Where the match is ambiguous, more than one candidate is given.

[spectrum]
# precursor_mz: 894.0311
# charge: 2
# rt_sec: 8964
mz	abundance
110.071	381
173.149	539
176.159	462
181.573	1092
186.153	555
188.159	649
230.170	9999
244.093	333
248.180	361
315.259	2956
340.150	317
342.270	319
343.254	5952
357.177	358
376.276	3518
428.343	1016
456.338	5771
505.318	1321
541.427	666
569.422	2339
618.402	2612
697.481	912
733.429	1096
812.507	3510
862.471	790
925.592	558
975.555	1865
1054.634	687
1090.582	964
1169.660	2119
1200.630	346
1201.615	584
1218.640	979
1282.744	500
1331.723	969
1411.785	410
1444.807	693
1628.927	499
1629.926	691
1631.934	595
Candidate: (tmt)-LLIQDLEDLEK(tmt) (very high, 99%)
Theoretical neutral mass: 1786.0494 Da; Share of listed intensity explained: 89%; Bonds covered: 10 of 10; From protein: Nesprin-1 (Syne1, Q6ZWR6); Residues: 744-754; Order not fixed by the main ion series: none
Ions assigned:
whole tag	230.170
int QD	244.093
a1	315.259
b1	343.254
int IQD	357.177
y1	376.276
a2	428.343
b2	456.338
y2	505.318
a3	541.427
b3	569.422
y3	618.402
b4	697.481
y4	733.429
b5	812.507
y5	862.471
b6	925.592
y6	975.555
b7	1054.634
y7	1090.582
b8	1169.660
y8-H2O	1200.630
y8-NH3	1201.615
y8	1218.640
b9	1282.744
y9	1331.723
b10	1411.785
y10	1444.807

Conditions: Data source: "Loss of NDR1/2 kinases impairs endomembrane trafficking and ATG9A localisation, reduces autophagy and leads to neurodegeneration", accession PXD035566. The specimen is from Mus musculus. Enzyme used for proteolysis: trypsin. MS2 spectra: HCD, acquired on Orbitrap Eclipse.